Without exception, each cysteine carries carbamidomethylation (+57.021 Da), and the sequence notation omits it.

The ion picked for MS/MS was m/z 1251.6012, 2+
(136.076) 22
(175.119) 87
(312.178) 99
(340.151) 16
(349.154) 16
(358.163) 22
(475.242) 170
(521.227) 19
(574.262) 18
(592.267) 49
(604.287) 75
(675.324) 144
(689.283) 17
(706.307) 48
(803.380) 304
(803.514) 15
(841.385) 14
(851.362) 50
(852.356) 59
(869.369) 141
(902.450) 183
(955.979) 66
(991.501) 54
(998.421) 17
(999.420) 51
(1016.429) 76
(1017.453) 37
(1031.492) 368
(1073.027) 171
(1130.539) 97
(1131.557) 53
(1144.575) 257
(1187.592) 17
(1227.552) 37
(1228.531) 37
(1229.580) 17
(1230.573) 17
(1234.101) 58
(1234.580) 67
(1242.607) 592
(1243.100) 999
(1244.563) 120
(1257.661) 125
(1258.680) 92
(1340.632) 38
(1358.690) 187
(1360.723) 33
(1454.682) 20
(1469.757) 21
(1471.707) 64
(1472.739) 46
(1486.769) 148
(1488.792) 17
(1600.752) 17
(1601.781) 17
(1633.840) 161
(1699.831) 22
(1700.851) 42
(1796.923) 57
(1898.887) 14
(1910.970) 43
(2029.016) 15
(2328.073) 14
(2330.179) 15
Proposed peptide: EIDYANYFQTLIEVQAEYHR
Confidence: secure
Modified residues: none; Monoisotopic mass: 2501.1863 Da; Precursor error: +0.6 ppm; Backbone bonds with an ion: 18 of 19; Protein: Rho GTPase-activating protein 44 (ARHGAP44, Q17R89); Position in protein: 208-227
Identified fragments:
1243.100	precursor-NH3^2
1242.607	precursor-H2O^2
1031.492	y8
803.380	y6
1144.575	y9
1358.690	y11
902.450	y7
1073.027	y17^2
475.242	y3
1633.840	y13
1486.769	y12
675.324	y5
869.369	b7
1257.661	y10
312.178	y2
1130.539	y18^2
175.119	y1
1016.429	b8
604.287	y4
955.979	y15^2
1471.707	b12
852.356	b7-NH3
1796.923	y14
991.501	y16^2
999.420	b8-NH3
851.362	b7-H2O
592.267	b5
706.307	b6
1910.970	y15
1340.632	b11-H2O
1228.531	b10-NH3
1227.552	b10-H2O
136.076	imm Y
358.163	b3
1699.831	b14
1469.757	y12-NH3
1454.682	b12-NH3
521.227	b4
998.421	b8-H2O
689.283	b6-NH3
1600.752	b13
349.154	internal-YAN
340.151	b3-H2O
2328.073	b19

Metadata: Material from Homo sapiens was analysed. Digestion protease: trypsin. The fragments were produced by HCD.